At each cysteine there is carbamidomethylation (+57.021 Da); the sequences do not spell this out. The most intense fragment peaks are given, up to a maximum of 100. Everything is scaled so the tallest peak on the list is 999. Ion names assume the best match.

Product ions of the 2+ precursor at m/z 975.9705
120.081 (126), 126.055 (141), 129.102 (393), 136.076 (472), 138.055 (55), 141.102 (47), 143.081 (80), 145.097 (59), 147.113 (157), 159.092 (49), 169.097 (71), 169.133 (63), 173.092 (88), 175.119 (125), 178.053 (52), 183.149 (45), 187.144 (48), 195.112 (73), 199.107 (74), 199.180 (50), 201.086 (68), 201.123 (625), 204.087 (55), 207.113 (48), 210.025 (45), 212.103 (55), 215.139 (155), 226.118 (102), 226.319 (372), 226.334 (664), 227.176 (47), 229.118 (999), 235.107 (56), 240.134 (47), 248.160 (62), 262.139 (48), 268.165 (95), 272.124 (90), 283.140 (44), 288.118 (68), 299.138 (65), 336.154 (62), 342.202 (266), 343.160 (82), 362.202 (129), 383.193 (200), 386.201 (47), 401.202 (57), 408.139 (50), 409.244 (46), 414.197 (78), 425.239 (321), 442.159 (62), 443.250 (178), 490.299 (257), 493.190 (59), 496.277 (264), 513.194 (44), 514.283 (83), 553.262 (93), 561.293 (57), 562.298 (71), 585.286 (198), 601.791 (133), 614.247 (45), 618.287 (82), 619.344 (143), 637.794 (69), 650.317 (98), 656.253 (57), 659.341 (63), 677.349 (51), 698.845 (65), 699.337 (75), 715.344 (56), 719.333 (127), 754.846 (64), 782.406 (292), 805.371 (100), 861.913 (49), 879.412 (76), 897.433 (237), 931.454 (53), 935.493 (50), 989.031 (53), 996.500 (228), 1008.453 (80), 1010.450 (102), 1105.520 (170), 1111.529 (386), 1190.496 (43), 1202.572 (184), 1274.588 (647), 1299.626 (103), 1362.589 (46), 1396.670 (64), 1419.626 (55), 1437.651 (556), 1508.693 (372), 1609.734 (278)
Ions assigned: [(147.113, "y1 +K"), (248.160, "y2 +T"), (362.202, "y3 +N"), (490.299, "y4 +K"), (619.344, "y5 +E"), (782.406, "y6 +Y"), (897.433, "y7 +D"), (996.500, "y8 +V"), (1111.529, "y9 +D"), (1274.588, "y10 +Y"), (637.794, "y10^2"), (1437.651, "y11 +Y"), (719.333, "y11^2"), (1508.693, "y12 +A"), (754.846, "y12^2"), (1609.734, "y13 +T"), (805.371, "y13^2"), (861.913, "y14^2 +L"), (229.118, "b2 +DL"), (342.202, "b3 +L"), (443.250, "b4 +T"), (514.283, "b5 +A"), (677.349, "b6 +Y"), (129.102, "y1-H2O"), (879.412, "y7-H2O"), (1419.626, "y11-H2O"), (425.239, "b4-H2O"), (496.277, "b5-H2O"), (659.341, "b6-H2O"), (201.123, "a2"), (145.097, "int. TA-CO"), (173.092, "int. TA"), (187.144, "int. LT-CO"), (199.180, "int. LL-CO"), (207.113, "int. AY-CO"), (215.139, "int. LT"), (227.176, "int. LL"), (235.107, "int. AY"), (336.154, "int. TAY"), (408.139, "int. DYE"), (442.159, "int. YYD"), (493.190, "int. YDVD"), (136.076, "Y immonium")]
Leading candidate: DLLTAYYDVDYEKNTK
Est. probability: 99%
PTMs: none; Error: +0.3 ppm; Cleavages seen: 14 of 15; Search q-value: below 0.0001; Organism: Rattus norvegicus

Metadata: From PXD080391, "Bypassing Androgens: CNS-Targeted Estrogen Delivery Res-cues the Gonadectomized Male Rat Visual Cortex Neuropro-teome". In terms of species, the sample is from Rattus norvegicus. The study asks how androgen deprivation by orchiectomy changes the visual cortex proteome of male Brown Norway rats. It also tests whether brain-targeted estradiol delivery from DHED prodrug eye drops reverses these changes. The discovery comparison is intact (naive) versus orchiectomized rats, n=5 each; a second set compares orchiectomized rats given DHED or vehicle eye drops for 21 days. Recorded for this sample: strain: Brown Norway; material: visual cortex; treatment: orchiectomy. enzyme=trypsin. Measured on Orbitrap Exploris 480.